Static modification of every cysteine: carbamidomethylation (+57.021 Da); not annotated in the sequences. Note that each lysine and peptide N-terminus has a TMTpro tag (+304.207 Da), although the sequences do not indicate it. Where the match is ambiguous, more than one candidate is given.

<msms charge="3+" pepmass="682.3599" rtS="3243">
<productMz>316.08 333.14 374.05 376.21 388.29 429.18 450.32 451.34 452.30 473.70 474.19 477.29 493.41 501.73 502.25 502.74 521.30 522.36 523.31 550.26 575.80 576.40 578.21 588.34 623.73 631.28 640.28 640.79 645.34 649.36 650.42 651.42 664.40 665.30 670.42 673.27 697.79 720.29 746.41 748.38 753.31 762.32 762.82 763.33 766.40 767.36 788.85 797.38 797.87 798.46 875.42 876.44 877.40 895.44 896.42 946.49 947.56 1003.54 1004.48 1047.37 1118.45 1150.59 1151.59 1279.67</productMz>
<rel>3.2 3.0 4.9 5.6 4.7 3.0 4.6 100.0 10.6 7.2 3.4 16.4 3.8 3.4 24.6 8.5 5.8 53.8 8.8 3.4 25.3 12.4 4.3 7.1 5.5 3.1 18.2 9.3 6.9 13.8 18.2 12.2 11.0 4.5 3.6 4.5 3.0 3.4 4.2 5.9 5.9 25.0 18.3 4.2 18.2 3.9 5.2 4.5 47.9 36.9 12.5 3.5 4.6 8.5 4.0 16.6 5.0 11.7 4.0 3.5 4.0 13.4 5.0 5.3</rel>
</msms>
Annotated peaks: 451.34 [y1 +K] | 522.36 [y2 +A] | 651.42 [y3 +E] | 766.40 [y4 +D] | 895.44 [y5 +E] | 550.26 [y7(2+) +GF] | 650.42 [y9(2+) +EA] | 376.21 [b1 +A] | 477.29 [b2 +T] | 645.34 [b4 +PA] | 746.41 [b5 +T] | 875.42 [b6 +E] | 946.49 [b7 +A] | 473.70 [b7(2+)] | 1003.54 [b8 +G] | 502.25 [b8(2+)] | 1150.59 [b9 +F] | 575.80 [b9(2+)] | 1279.67 [b10 +E] | 640.28 [b10(2+)] | 697.79 [b11(2+) +D] | 762.32 [b12(2+) +E] | 797.87 [b13(2+) +A] | 748.38 [y4-H2O] | 877.40 [y5-H2O] | 631.28 [b10-H2O(2+)] | 753.31 [b12-H2O(2+)] | 788.85 [b13-H2O(2+)] | 452.30 [y1 M+1] | 523.31 [y2 M+1] | 767.36 [y4 M+1] | 876.44 [b6 M+1] | 896.42 [y5 M+1] | 947.56 [b7 M+1] | 1004.48 [b8 M+1] | 1151.59 [b9 M+1]
Peptide: ATPATEAGFEDEAK, probability 99%
Elemental formula: C77[13C]14H143N17[15N]4O31 | Calculated mass: 2044.0610 Da | Mass error: -1.5 ppm | Explained intensity: 73% | Protein: Sterol regulatory element-binding protein 2 (SREBF2, Q12772) | Location: 647-660 | Organism: Homo sapiens | Observed mass: 2044.058 Da | Order not shown by the fragments: P3-A4

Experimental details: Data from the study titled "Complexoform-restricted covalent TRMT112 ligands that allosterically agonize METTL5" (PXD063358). Sample source (organism): Homo sapiens. Sample details: strain: Ramos; material: cells; extract: streptavidin enrichment of probe-labelled proteins (protein-directed ABPP); method: TMT multiplex, MS3, Orbitrap; multiplexed conditions: DMSO or competitors FWG-1A, FWG-1B, FWG-2A, FWG-2B (50 µM, 3 h) followed by alkyne probes FWG-3A, FWG-3B, FWG-4A, FWG-4B (10 µM, 1 h); fraction: 04. Digestion: trypsin. Fragmentation method: CID. Fragments were measured at unit resolution, so match them within 0.5 m/z.